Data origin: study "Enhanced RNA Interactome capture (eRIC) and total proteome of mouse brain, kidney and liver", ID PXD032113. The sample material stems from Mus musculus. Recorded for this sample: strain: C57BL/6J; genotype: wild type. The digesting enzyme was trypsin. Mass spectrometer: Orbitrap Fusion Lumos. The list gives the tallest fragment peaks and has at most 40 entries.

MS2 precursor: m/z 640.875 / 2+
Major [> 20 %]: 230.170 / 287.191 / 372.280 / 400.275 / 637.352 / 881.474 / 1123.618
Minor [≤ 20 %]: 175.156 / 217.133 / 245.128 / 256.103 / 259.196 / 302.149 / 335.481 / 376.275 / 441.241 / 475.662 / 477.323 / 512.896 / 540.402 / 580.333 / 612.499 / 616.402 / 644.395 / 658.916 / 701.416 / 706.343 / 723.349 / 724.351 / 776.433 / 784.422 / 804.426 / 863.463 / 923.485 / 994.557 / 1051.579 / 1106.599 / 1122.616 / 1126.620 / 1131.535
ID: (tmt)-GLPFGCTK(tmt) [0.99]
Elemental formula: C53[13C]8H99N11[15N]2O14S; Calculated mass: 1279.7364 Da; Share of listed intensity explained: 79%; Backbone bonds with an ion: 7 of 7; From protein: Heterogeneous nuclear ribonucleoprotein F (Hnrnpf, Q9Z2X1); Residues: 117-124; Residues whose order the peaks leave open: none
Assignments:
| m/z | ion |
|---|---|
| 217.133 | internal-PF-CO |
| 230.170 | intact tag |
| 245.128 | internal-PF |
| 259.196 | a1 |
| 287.191 | b1 |
| 302.149 | internal-PFG |
| 372.280 | a2 |
| 376.275 | y1 |
| 400.275 | b2 |
| 441.241 | y6++ |
| 477.323 | y2 |
| 580.333 | y3 |
| 616.402 | a4 |
| 637.352 | y4 |
| 644.395 | b4 |
| 701.416 | b5 |
| 776.433 | a6 |
| 784.422 | y5 |
| 804.426 | b6 |
| 863.463 | y6-H2O |
| 881.474 | y6 |
| 994.557 | y7 |